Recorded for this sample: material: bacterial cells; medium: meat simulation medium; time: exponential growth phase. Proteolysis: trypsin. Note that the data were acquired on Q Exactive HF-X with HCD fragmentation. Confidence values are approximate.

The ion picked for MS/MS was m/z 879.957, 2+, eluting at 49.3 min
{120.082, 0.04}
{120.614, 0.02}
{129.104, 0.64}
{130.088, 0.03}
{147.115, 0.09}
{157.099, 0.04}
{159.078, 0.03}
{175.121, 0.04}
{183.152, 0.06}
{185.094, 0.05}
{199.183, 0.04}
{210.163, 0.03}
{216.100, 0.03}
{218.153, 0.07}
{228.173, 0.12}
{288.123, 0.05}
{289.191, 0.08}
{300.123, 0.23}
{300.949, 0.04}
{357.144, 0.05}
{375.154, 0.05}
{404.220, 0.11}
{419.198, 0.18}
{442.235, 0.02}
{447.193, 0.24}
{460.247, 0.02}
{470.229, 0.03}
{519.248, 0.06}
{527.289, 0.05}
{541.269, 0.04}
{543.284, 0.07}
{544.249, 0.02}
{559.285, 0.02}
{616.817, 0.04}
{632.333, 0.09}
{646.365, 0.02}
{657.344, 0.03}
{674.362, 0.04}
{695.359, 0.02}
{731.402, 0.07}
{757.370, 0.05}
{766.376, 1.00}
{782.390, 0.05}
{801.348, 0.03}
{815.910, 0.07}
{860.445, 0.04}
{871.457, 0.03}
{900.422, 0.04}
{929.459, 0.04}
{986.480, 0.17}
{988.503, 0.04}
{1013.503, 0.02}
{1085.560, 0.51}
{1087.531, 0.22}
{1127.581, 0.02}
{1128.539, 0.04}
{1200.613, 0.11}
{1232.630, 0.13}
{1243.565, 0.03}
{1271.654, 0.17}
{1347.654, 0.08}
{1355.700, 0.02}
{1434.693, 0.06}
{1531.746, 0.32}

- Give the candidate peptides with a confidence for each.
    TGESIALTGFSYQTQR | 0.90

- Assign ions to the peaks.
  120.08 [imm. F]; 159.08 [b2]; 175.12 [y1]; 288.12 [b3]; 357.14 [b4-18]; 375.15 [b4]; 470.23 [b5-18]; 541.27 [b6-18]; 559.29 [b6]; 695.36 [y5]; 782.39 [y6]; 929.46 [y7]; 986.48 [y8]; 1087.53 [y9]; 1200.61 [y10]; 1271.65 [y11]

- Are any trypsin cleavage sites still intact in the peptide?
  No missed cleavages.